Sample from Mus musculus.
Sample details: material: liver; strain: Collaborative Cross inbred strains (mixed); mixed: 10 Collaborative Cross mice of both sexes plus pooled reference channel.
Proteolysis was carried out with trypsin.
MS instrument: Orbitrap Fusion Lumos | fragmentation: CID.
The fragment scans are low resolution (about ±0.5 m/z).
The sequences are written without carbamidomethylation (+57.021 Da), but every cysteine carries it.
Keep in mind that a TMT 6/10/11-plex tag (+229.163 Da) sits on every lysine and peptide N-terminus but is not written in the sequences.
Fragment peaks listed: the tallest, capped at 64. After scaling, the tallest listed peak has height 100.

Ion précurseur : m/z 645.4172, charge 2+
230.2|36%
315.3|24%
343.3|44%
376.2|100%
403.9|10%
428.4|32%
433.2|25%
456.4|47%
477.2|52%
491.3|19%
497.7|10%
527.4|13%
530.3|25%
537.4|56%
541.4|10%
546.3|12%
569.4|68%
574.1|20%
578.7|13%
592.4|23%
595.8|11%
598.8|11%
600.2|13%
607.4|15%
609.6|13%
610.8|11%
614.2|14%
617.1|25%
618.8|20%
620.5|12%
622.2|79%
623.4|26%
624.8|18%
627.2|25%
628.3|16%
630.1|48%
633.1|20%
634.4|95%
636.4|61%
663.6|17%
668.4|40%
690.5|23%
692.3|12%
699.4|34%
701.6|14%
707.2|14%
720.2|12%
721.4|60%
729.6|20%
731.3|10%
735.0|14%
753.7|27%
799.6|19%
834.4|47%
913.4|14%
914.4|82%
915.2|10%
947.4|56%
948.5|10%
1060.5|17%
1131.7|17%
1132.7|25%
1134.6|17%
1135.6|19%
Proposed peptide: LLLVMDK, secure
Precursor mass error: +0.3 ppm
Bond coverage: 6 of 6
Source protein: HMG box-containing protein 1 (Hbp1, Q8R316)
Species: Mus musculus
Precursor neutral mass: 1288.820 Da
Order not shown by the fragments: none
Identified fragments:
376.2  y1
914.4  b6
622.2  y3
569.4  b3
636.4  parent-H2O²⁺
721.4  y4
947.4  y6
834.4  y5
456.4  b2
343.3  b1
668.4  b4
428.4  a2
315.3  a1
799.6  b5
491.3  y2
541.4  a3
915.2  b6 isotope
948.5  y6 isotope